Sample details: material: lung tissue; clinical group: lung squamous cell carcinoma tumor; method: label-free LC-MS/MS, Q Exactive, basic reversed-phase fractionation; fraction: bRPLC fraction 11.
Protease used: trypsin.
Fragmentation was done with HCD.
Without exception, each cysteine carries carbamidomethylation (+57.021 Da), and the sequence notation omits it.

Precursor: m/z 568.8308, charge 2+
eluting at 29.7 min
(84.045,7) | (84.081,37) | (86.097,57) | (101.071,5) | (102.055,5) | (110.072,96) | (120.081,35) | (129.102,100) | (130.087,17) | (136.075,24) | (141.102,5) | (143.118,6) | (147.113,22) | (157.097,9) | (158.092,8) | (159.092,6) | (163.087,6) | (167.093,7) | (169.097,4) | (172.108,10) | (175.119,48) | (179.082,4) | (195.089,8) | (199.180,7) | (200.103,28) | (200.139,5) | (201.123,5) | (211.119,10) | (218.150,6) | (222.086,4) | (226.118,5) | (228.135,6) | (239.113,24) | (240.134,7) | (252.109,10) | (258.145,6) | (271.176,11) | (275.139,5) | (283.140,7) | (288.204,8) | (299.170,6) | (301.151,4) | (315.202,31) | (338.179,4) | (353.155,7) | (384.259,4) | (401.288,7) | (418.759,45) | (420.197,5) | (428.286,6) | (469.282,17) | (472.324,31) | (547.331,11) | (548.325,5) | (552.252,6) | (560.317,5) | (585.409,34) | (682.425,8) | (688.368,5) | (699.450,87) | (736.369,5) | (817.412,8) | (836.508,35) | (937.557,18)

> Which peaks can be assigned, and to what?
mz,ion
86.097,imm. L/I
110.072,imm. H
158.092,y(1)-17
172.108,a(2)
175.119,y(1)
200.103,b(2)
200.139,internal NI-28
201.123,internal VT
211.119,internal TH-28
228.135,internal NI
239.113,internal TH
252.109,internal HN
271.176,y(2)-17
283.140,b(3)-18
288.204,y(2)
299.170,internal NIA
301.151,b(3)
338.179,internal VTH
353.155,internal THN
384.259,y(3)-17
401.288,y(3)
418.759,y(7)^2
420.197,b(4)-18
469.282,y(8)^2
472.324,y(4)
552.252,b(5)
560.317,precursor-17^2
585.409,y(5)
682.425,y(6)-17
699.450,y(6)
736.369,b(7)
836.508,y(7)
937.557,y(8)

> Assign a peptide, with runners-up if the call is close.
{"[Carbamyl]-GVTHNIALLR": "99%"}

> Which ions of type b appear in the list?
b2, b3, b5 and b7.

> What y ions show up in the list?
y1, y2, y3, y4, y5, y6, y7 and y8.